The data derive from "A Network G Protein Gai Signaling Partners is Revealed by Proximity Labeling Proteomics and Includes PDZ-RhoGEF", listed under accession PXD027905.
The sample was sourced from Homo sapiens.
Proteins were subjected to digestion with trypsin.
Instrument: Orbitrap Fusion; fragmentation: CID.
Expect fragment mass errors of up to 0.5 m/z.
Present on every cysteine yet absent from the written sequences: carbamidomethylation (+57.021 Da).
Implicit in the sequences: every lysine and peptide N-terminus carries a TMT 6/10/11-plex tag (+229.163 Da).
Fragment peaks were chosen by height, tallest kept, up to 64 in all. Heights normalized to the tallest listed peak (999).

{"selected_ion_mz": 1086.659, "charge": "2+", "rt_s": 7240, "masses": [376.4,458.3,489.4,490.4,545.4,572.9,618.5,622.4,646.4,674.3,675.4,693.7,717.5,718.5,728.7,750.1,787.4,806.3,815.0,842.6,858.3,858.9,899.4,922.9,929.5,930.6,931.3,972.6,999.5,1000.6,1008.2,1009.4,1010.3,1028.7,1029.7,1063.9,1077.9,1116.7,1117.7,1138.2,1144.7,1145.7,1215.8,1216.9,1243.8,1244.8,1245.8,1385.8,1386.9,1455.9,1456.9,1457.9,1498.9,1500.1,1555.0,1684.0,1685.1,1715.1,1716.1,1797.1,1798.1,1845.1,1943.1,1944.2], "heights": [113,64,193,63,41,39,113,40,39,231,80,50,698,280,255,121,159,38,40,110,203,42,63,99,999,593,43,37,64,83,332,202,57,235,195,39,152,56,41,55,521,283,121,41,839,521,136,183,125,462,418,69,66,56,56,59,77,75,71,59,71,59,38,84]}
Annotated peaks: 376.4 is y1 | 458.3 is b2 | 489.4 is y2 | 490.4 is y2 13C | 545.4 is b3 | 572.9 is b6++ | 618.5 is y3 | 622.4 is b7++ | 646.4 is a4 | 674.3 is b4 | 675.4 is b4 13C | 693.7 is y8++ | 717.5 is y4 | 718.5 is y4 13C | 728.7 is b9++ | 750.1 is y9++ | 787.4 is b5 | 815.0 is y10++ | 842.6 is b11++ | 858.3 is y11++ | 922.9 is y12++ | 929.5 is y6 | 930.6 is y6 13C | 1028.7 is y7 | 1029.7 is y7 13C | 1077.9 is parent-H2O++ | 1116.7 is a6 | 1144.7 is b6 | 1145.7 is b6 13C | 1215.8 is a7 | 1243.8 is b7 | 1244.8 is b7 13C | 1385.8 is y8 | 1386.9 is y8 13C | 1455.9 is b9 | 1456.9 is b9 13C | 1498.9 is y9 | 1555.0 is b10 | 1684.0 is b11 | 1685.1 is b11 13C | 1715.1 is y11 | 1716.1 is y11 13C | 1797.1 is b12 | 1798.1 is b12 13C
Best match: VESEIKVPDVELK
Reliability: 0.99
Formula: C90[13C]12H173N18[15N]3O29 | Organism: Homo sapiens | Precursor neutral mass: 2171.303 Da | Stretches of unproven order: P8-D9